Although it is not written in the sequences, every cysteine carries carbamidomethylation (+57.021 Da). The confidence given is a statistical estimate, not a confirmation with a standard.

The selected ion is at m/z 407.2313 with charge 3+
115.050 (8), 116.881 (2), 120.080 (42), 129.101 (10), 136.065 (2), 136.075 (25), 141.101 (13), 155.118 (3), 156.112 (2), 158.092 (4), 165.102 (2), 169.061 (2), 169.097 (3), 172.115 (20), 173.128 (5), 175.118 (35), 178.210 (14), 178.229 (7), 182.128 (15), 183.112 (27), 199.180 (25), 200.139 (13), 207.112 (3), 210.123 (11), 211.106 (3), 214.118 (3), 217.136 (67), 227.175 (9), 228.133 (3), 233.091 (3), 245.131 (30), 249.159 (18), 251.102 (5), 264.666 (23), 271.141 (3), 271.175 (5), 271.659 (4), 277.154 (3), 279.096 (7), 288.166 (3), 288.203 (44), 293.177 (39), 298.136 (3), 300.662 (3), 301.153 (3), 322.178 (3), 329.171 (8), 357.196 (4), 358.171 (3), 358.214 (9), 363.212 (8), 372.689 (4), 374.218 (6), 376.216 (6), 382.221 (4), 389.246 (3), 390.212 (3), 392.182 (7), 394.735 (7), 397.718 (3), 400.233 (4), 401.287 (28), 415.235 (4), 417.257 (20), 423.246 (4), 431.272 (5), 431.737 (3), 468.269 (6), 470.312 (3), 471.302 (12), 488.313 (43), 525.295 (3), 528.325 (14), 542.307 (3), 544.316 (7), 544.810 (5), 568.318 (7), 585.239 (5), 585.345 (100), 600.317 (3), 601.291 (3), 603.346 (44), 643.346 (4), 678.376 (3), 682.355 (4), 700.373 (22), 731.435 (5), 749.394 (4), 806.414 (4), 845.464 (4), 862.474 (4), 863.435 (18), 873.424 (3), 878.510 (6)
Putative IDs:
- QVFK(gg)DSLIR (99%)
Mods: a diglycine remnant of ubiquitin on K4
Theoretical neutral mass: 1218.6721 Da
Bonds covered: 7 of 8
Protein match: DNA excision repair protein ERCC-6-like (ERCC6L, Q2NKX8)
Neutral mass: 1218.672 Da
Fragment matches: 120.08: imm F; 158.09: y1-NH3; 175.12: y1; 199.18: int LI-CO; 200.14: a2; 210.12: b2-H2O; 211.11: b2-NH3; 227.18: int LI; 228.13: b2; 271.18: y2-NH3; 288.20: y2; 293.18: y5-H2O++; 300.66: b4-NH3++; 357.20: b3-H2O; 358.17: b3-NH3; 390.21: int FK(gg); 401.29: y3; 423.25: y6++; 470.31: y4-H2O; 488.31: y4; 585.35: y5-H2O; 600.32: b4-NH3; 603.35: y5

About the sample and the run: In terms of species, the sample is from Homo sapiens. Recorded for this sample: strain: HEK293T; material: cells; extract: K-ε-GG ubiquitin remnant peptide enrichment. For digestion, trypsin was used. The instrument in this experiment was Orbitrap Fusion Lumos; ions were fragmented by HCD.